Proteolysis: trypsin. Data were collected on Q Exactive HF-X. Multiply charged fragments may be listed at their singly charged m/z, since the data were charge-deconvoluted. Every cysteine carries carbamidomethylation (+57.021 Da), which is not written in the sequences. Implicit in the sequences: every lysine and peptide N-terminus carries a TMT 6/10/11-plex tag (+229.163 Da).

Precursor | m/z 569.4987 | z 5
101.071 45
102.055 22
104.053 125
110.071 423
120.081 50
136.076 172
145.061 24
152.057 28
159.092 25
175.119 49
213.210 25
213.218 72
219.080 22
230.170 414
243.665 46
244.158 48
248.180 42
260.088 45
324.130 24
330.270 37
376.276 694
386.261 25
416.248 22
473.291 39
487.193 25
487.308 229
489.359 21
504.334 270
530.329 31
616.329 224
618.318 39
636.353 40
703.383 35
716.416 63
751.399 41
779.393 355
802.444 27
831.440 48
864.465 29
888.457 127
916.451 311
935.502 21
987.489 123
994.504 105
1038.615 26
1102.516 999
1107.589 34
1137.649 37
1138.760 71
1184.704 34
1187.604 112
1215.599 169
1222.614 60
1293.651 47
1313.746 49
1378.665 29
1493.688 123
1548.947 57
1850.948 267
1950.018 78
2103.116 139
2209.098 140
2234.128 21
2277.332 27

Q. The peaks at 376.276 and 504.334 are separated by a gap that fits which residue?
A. A difference of 128.058 is observed; it matches glutamine (Q), residue mass 128.059.

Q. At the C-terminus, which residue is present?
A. K (lysine).

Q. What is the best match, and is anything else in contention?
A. WAEYHADIYDKVSGDMQK
Match probability: 99%

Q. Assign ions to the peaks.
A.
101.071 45 imm(Q)
102.055 22 imm(E)
104.053 125 imm(M)
110.071 423 imm(H)
120.081 50 unassigned
136.076 172 imm(Y)
145.061 24 internal-SG
152.057 28 unassigned
159.092 25 imm(W)
175.119 49 unassigned
213.210 25 unassigned
213.218 72 unassigned
219.080 22 unassigned
230.170 414 cleaved tag
243.665 46 unassigned
244.158 48 y2-NH3++
248.180 42 unassigned
260.088 45 internal-SGD
324.130 24 internal-HAD
330.270 37 unassigned
376.276 694 y1
386.261 25 unassigned
416.248 22 b1
473.291 39 internal-DK
487.193 25 internal-YHAD
487.308 229 y2-NH3
489.359 21 unassigned
504.334 270 y2
530.329 31 unassigned
616.329 224 b3
618.318 39 unassigned
636.353 40 internal-YDK
703.383 35 unassigned
716.416 63 unassigned
751.399 41 a4
779.393 355 b4
802.444 27 unassigned
831.440 48 unassigned
864.465 29 unassigned
888.457 127 a5
916.451 311 b5
935.502 21 unassigned
987.489 123 b6
994.504 105 unassigned
1038.615 26 unassigned
1102.516 999 b7
1107.589 34 unassigned
1137.649 37 unassigned
1138.760 71 unassigned
1184.704 34 unassigned
1187.604 112 a8
1215.599 169 b8
1222.614 60 unassigned
1293.651 47 unassigned
1313.746 49 unassigned
1378.665 29 b9
1493.688 123 b10
1548.947 57 unassigned
1850.948 267 b11
1950.018 78 b12
2103.116 139 unassigned
2209.098 140 b15
2234.128 21 unassigned
2277.332 27 unassigned

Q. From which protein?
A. 14 kDa phosphohistidine phosphatase (PHPT1, Q9NRX4), residues 49 to 66.